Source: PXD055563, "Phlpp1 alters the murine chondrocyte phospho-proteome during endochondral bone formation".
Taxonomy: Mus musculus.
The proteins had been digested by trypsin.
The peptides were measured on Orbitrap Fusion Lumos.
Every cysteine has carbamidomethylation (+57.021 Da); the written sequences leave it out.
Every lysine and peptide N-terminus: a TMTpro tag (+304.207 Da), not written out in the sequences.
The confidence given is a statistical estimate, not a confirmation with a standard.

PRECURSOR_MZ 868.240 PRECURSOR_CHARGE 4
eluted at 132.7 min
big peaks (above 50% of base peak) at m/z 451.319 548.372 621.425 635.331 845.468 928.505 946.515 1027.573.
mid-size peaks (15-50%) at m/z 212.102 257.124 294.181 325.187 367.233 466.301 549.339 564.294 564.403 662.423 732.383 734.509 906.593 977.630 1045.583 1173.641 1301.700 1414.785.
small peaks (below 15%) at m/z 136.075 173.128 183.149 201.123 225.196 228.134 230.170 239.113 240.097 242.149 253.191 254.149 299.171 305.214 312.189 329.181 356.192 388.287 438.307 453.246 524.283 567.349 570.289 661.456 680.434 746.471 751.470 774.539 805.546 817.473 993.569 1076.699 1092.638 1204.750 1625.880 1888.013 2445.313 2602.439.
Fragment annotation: 451.319 is y1+ +K, 564.403 is y2+ +L, 621.425 is y3+ +G, 734.509 is y4+ +L, 805.546 is y5+ +A, 906.593 is y6+ +T, 977.630 is y7+ +A, 1076.699 is y8+ +V, 1204.750 is y10+ +GA, 564.294 is b3+ +SGD, 635.331 is b4+ +A, 732.383 is b5+ +P, 845.468 is b6+ +I, 946.515 is b7+ +T, 1045.583 is b8+ +V, 1173.641 is b9+ +Q, 1301.700 is b10+ +Q, 1414.785 is b11+ +L, 928.505 is b7-H2O+, 1027.573 is b8-H2O+, 1625.880 is b14-H2O+, 1888.013 is b16-H2O+, 817.473 is a6+, 173.128 is TV-CO internal, 201.123 is TV internal, 228.134 is VQ internal, 242.149 is QL internal, 257.124 is QQ internal, 294.181 is PIT-H2O internal, 299.171 is QLG internal, 312.189 is PIT internal, 329.181 is TVQ internal, 356.192 is VQQ internal, 136.075 is imm(Y), 305.214 is whole tag
Sequences that fit:
  SGDAPITVQQLGTAYVSATTGAVATALGLK 0.99
Mods: only the fixed ones; Theoretical neutral mass: 3468.9325 Da; Matched intensity: 69%; Bond coverage: 18 of 29; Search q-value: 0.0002; Protein match: Sideroflexin-3 (Sfxn3, Q91V61); Position in protein: 136-165; Measured neutral mass: 3468.931 Da